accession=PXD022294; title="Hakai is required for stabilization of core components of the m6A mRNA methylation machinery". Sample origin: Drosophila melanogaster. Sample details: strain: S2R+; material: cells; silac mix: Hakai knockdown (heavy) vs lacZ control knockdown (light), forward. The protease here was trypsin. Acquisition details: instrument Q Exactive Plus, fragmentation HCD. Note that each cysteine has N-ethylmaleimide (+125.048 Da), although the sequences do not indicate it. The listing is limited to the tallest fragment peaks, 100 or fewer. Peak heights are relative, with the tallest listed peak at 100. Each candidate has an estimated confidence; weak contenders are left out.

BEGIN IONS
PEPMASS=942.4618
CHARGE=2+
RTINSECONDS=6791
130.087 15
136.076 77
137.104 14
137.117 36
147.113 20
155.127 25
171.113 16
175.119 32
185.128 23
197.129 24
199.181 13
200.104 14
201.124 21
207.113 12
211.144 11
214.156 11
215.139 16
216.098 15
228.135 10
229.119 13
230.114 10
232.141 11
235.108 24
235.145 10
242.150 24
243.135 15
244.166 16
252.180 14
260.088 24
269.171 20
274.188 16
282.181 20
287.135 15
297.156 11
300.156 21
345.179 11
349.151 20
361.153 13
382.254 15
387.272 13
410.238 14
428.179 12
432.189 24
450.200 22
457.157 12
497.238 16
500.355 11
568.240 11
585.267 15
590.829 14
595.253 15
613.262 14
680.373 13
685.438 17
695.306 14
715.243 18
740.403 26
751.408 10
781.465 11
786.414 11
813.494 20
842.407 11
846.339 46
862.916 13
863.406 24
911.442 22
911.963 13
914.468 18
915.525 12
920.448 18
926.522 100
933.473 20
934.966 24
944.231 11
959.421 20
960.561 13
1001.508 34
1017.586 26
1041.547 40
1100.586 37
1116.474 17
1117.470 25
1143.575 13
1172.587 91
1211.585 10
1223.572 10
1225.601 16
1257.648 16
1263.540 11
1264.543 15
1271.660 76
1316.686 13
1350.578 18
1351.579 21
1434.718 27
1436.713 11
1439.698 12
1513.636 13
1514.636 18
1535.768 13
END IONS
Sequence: YANTYVMDPINNSFVK[Label:13C(6)15N(2)]
Match confidence: 0.99
Modifications: a heavy SILAC label on K16 | Chemical formula: C79[13C]6H126N18[15N]2O26S | Error: +4.0 ppm | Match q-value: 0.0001 | Protein: Mitochondrial potassium channel ATP-binding subunit (Dmel\CG1824, Q9VYL5) | Measured neutral mass: 1882.909 Da
Interpreted peaks:
155.127 y1+ +K[Label:13C(6)15N(2)]
926.522 y8+
1041.547 y9+ +D
1172.587 y10+ +M
1271.660 y11+ +V
1434.718 y12+ +Y
1535.768 y13+ +T
235.108 b2+ +YA
349.151 b3+ +N
450.200 b4+ +T
613.262 b5+ +Y
137.117 y1-H2O+
432.189 b4-H2O+
595.253 b5-H2O+
695.306 b6-NH3+
207.113 a2+
585.267 a5+
287.135 internal-ANT
136.076 immonium Y